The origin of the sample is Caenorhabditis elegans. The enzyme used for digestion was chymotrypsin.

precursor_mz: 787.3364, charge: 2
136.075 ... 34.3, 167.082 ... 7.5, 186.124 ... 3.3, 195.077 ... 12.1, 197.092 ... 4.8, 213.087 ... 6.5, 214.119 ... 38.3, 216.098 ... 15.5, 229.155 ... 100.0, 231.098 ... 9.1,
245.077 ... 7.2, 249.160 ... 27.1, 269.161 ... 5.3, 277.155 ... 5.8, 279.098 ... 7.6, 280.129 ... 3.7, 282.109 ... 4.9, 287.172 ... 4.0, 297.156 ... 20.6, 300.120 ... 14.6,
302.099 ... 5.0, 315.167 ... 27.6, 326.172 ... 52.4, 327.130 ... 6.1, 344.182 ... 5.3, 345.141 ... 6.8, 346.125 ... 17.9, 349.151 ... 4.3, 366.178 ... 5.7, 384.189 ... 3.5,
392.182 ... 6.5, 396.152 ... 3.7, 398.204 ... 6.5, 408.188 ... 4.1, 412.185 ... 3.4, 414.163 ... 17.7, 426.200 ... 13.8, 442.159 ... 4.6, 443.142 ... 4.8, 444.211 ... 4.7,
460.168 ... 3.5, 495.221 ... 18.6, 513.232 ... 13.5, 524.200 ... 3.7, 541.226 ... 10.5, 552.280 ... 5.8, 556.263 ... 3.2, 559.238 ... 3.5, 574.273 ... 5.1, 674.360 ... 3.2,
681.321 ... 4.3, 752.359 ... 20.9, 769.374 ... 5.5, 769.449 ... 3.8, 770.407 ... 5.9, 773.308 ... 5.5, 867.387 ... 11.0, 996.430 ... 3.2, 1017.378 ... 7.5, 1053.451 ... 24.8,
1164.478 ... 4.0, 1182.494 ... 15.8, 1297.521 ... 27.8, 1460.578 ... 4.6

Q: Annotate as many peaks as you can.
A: 136.075: imm Y; 249.160: a2; 277.155: b2; 302.099: int DEG; 392.182: b3; 552.280: y4; 681.321: y5; 752.359: y6; 867.387: y7; 996.430: y8; 1053.451: y9; 1164.478: y10-H2O; 1182.494: y10; 1297.521: y11; 1460.578: y12

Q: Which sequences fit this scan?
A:
* LYDEGEDAERDVY (prob. 0.99)